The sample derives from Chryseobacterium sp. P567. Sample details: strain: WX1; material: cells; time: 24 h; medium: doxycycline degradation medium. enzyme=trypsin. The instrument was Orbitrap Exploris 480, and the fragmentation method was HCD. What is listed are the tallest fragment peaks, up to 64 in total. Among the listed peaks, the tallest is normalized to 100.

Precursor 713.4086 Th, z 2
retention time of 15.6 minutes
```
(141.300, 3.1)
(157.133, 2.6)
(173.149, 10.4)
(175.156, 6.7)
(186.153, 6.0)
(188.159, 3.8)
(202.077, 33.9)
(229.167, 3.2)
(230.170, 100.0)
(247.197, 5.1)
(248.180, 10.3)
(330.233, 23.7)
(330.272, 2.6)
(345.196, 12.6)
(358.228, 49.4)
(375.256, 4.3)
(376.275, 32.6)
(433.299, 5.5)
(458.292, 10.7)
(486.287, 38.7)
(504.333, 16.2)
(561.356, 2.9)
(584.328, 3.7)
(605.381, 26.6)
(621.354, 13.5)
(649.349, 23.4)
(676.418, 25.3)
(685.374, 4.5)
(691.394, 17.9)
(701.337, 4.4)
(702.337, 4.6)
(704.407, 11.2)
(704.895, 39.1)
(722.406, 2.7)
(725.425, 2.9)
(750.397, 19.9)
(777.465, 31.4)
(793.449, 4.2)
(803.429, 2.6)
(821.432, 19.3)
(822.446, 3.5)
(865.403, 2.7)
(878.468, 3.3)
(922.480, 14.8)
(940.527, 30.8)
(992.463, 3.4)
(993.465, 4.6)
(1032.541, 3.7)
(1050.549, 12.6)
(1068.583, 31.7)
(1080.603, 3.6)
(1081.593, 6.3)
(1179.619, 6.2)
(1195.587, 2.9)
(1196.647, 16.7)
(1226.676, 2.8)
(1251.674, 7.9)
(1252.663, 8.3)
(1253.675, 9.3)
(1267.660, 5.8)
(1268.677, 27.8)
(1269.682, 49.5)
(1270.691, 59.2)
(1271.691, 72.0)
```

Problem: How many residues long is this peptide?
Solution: Peptide length = 8 residues.

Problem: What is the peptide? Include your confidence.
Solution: [+229.1629]-QQYTATQK[+229.1629] - 99%

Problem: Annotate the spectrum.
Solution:
230.170,intact tag
358.228,b1
704.895,precursor-NH3++
486.287,b2
376.275,y1
1068.583,y7
777.465,y5
940.527,y6
605.381,y3
676.418,y4
330.233,a1
649.349,b3
750.397,b4
821.432,b5
504.333,y2
922.480,b6
621.354,a3
1050.549,b7
704.407,precursor-H2O++
458.292,a2
722.406,a4
803.429,b5-H2O

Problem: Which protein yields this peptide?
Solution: TolC family protein (EG352_11170, A0AAD1DWH2, Chryseobacterium indologenes), residues 355 to 362; the same sequence is also encoded elsewhere (other genes: 1).

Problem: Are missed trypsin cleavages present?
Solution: Zero missed sites.

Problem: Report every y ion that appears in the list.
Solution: y1, y2, y3, y4, y5, y6 and y7.